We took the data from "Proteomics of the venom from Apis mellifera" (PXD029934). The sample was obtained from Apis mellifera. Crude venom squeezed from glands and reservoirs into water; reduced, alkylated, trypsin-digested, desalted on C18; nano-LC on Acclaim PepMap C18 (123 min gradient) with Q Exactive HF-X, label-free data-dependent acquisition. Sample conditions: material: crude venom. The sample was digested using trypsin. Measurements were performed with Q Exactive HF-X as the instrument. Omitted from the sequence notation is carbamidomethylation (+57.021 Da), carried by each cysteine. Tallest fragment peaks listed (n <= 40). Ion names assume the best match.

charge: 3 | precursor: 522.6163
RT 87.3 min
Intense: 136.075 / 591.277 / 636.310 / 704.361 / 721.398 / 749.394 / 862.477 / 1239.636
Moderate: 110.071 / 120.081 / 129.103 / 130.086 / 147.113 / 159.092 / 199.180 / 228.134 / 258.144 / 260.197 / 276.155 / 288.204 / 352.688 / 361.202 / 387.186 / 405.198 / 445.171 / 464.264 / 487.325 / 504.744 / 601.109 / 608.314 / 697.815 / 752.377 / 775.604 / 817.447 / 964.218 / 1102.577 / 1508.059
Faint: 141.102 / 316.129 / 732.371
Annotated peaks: 147.113 (y1 +K), 276.155 (y2 +E), 405.198 (y3 +E), 591.277 (y4 +W), 704.361 (y5 +L), 352.688 (y5^2), 817.447 (y6 +L), 1102.577 (y9 +DGL), 1239.636 (y10 +H), 228.134 (b2 +LN), 464.264 (b4 +VH), 636.310 (b6 +DG), 749.394 (b7 +L), 862.477 (b8 +L), 129.103 (y1-H2O), 130.086 (y1-NH3), 258.144 (y2-H2O), 387.186 (y3-H2O), 732.371 (b7-NH3), 608.314 (a6), 721.398 (a7), 316.129 (int WE), 445.171 (int WEE), 110.071 (immonium H), 159.092 (immonium W)
Leading candidate: LNVHDGLLLWEEK
How sure: very strong, 99%
Not ruled out: none
Modifications: none
Elemental formula: C72H112N18O21
Share of listed intensity explained: 77%
Bonds covered: 10 of 12
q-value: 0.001